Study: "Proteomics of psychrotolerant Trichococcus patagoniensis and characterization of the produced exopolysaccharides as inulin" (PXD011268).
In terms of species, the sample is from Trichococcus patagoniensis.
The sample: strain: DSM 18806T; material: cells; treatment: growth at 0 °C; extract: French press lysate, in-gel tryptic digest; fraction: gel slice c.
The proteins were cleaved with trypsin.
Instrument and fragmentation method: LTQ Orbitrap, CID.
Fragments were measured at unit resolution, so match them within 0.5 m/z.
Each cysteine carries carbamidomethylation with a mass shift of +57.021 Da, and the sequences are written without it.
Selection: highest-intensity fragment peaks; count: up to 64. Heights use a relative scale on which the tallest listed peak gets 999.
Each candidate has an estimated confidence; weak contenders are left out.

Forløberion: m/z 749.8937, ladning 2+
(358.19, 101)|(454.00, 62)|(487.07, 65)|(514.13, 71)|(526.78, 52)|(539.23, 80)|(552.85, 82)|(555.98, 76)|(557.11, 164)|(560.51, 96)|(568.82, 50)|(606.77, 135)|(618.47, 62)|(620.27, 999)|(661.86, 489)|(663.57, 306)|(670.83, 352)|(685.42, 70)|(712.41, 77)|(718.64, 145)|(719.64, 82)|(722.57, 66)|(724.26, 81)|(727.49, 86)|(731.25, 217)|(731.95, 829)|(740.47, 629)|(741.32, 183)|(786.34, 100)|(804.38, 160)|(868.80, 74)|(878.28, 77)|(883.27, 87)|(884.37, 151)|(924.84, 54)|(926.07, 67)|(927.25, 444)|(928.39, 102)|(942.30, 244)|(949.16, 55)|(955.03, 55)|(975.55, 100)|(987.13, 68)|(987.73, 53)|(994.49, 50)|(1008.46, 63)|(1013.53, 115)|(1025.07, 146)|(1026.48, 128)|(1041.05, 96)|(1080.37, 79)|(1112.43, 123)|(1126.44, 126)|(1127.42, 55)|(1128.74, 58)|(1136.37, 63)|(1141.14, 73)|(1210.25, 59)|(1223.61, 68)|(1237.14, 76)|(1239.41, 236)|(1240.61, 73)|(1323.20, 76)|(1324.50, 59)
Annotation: 358.19 = y3 +NPK, 487.07 = y4 +E, 942.30 = y8, 1239.41 = y11 +PTV, 620.27 = y11++, 670.83 = y12++ +T, 557.11 = b6, 786.34 = b8 +ND, 661.86 = y12-H2O++, 539.23 = b6-H2O, 994.49 = b10-H2O, 1324.50 = a13, 740.47 = prec-H2O++, 1240.61 = y11 iso1
Peptide: GTTPTVNDIIENPK (confidence 90%)
Formula: C64H107N17O24
Calculated monoisotopic mass: 1497.7675 Da
Matched intensity: 39%
Bonds covered: 6 of 13
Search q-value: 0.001
Taxon: Trichococcus patagoniensis
Measured neutral mass: 1497.773 Da
Residues the ladder does not order: G1-T2, P4-V6, N7-D8, N12-K14